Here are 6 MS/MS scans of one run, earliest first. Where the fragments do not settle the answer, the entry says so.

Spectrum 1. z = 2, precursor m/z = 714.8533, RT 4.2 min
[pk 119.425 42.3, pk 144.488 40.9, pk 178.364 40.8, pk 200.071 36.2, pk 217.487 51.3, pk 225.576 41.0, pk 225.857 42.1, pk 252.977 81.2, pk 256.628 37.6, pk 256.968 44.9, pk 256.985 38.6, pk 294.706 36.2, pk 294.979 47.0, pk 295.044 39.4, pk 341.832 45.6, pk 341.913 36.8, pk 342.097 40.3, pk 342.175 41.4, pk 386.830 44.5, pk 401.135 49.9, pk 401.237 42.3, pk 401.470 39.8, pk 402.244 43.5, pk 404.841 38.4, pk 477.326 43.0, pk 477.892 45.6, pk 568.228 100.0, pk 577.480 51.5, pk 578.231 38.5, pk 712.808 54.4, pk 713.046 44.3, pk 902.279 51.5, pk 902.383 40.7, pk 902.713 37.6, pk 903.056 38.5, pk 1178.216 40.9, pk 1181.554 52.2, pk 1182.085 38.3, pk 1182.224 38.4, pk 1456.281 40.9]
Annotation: none
Suggested sequence: none found

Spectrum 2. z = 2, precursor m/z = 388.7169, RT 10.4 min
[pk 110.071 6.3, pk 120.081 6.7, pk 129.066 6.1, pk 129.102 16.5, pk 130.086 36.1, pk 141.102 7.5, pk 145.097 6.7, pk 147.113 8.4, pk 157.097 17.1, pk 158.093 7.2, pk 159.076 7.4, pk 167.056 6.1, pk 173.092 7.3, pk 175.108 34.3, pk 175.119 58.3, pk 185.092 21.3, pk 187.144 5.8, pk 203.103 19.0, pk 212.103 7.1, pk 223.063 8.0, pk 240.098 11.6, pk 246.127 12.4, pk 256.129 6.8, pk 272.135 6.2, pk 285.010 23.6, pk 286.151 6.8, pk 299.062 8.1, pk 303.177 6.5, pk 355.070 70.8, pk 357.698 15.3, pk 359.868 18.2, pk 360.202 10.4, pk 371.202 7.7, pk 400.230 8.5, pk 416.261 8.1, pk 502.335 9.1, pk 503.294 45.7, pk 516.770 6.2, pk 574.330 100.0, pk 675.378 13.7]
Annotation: TA-CO internal (145.10), y1-NH3 (158.09), AS internal (159.08), TA internal (173.09), a2 (175.11), y1 (175.12), b2-H2O (185.09), b2 (203.10), b3-H2O (256.13), y2-NH3 (286.15), y2 (303.18), y3 (416.26), y4 (503.29), y5 (574.33), y6 (675.38)
Suggested sequence: TTASLQR - near certain

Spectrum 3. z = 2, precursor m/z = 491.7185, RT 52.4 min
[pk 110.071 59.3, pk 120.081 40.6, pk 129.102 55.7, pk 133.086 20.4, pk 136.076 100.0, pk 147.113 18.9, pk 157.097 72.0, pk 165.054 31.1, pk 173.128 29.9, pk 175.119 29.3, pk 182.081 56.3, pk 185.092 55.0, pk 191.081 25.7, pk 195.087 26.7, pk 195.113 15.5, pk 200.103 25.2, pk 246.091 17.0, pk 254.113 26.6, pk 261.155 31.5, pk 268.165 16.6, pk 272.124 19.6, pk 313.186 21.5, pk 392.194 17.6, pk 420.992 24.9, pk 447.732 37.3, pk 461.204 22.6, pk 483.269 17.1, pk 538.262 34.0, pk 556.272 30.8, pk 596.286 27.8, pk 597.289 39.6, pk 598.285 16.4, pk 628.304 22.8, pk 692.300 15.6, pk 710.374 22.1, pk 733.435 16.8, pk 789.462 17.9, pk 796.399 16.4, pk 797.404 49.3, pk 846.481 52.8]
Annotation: none
Suggested sequence: no reliable match

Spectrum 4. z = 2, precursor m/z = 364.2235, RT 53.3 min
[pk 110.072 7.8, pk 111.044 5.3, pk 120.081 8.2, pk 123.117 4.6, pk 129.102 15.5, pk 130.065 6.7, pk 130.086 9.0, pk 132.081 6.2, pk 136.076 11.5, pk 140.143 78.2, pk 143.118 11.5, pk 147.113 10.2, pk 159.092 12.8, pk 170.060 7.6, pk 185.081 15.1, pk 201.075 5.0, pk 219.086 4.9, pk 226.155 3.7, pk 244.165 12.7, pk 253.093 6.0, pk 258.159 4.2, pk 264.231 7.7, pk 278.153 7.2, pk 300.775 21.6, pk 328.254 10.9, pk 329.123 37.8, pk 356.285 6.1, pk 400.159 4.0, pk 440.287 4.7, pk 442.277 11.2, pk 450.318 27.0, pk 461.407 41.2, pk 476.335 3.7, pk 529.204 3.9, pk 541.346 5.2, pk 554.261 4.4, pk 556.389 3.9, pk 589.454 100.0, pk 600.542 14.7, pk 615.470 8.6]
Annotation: none
Suggested sequence: unknown

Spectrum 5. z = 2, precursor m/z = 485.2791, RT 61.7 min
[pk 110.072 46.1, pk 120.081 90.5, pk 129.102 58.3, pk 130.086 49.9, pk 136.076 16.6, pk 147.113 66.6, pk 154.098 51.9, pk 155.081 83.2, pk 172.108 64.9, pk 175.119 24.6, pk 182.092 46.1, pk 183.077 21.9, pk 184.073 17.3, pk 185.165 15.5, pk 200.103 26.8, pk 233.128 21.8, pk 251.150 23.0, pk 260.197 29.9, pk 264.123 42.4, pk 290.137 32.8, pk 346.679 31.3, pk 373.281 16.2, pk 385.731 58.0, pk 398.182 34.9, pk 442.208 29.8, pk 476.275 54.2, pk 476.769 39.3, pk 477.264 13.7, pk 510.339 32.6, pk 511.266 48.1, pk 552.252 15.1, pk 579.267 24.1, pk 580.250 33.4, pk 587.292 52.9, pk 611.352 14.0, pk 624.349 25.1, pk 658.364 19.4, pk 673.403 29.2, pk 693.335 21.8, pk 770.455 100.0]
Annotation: none
Suggested sequence: unassigned

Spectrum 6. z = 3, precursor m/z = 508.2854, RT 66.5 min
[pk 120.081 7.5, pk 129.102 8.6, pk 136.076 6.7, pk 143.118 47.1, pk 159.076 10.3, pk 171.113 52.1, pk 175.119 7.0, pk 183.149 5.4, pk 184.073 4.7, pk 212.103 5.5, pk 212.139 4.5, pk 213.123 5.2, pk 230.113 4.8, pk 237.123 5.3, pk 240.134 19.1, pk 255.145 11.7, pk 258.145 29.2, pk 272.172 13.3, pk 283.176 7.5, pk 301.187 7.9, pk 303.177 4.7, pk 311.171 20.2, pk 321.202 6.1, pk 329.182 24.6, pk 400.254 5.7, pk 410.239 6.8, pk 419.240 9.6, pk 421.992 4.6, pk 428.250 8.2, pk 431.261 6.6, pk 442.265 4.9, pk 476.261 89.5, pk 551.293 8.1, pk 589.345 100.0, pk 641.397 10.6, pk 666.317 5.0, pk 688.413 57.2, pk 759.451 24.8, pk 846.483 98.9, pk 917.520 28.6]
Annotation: y1-H2O (129.10), y6^2 (321.20), y4 (431.26), b6 (551.29), y6 (641.40)
Suggested sequence: AGIAHTTMVPILGNK - toss-up
Probably co-isolated: VASAVLGFPR (2+, m/z 508.80): b2 (171.11), y1 (175.12), b3 (258.15), y2 (272.17), b4 (329.18), y3 (419.24), b5 (428.25), y4 (476.26), y5 (589.35), y6 (688.41), y7 (759.45), y8 (846.48), y9 (917.52)

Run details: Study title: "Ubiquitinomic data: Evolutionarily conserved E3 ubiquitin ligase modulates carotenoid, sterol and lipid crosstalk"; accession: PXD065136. The material is from Phaffia rhodozyma. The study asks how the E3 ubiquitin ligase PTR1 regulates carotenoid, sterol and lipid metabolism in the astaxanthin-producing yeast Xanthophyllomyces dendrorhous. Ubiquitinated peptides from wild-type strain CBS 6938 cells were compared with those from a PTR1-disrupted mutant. Conditions of this sample: strain: CBS 6938; material: cells; time: 12 h culture; extract: K-ε-GG ubiquitin remnant peptide enrichment. The proteins were cleaved with trypsin. MS instrument: Q Exactive HF-X | fragmentation: HCD.